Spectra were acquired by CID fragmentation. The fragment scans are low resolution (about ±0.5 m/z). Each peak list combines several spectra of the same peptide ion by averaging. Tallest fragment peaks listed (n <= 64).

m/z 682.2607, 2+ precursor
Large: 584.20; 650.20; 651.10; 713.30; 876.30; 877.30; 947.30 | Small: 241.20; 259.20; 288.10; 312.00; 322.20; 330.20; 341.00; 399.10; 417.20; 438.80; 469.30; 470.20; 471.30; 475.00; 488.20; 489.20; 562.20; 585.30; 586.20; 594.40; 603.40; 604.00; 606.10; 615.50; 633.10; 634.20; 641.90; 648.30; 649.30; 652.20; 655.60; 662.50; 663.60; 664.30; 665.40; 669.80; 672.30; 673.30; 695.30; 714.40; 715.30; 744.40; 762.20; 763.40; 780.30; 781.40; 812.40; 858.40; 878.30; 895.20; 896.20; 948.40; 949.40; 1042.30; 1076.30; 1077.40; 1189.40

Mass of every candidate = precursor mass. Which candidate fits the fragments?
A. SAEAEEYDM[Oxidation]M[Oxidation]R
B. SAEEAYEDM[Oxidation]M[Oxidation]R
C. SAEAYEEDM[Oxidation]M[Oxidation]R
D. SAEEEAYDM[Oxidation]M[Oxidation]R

B
Ion types: b and y; matched: 13 for A, 17 for B, 12 for C and 12 for D.

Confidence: secure, 99%
Ions assigned:
288.10	b3
322.20	y2
399.10	b4-H2O
417.20	b4
438.80	y6++
469.30	y3
488.20	b5
489.20	b5 isotope
584.20	y4
585.30	y4 isotope
594.40	y9-H2O++
603.40	y9++
633.10	b6-H2O
634.20	b6-H2O isotope
651.10	b6
652.20	b6 isotope
673.30	parent-H2O++
695.30	y5-H2O
713.30	y5
714.40	y5 isotope
762.20	b7-H2O
780.30	b7
781.40	b7 isotope
858.40	y6-H2O
876.30	y6
877.30	y6 isotope
895.20	b8
896.20	b8 isotope
947.30	y7
948.40	y7 isotope
1042.30	b9
1076.30	y8
1077.40	y8 isotope
1189.40	b10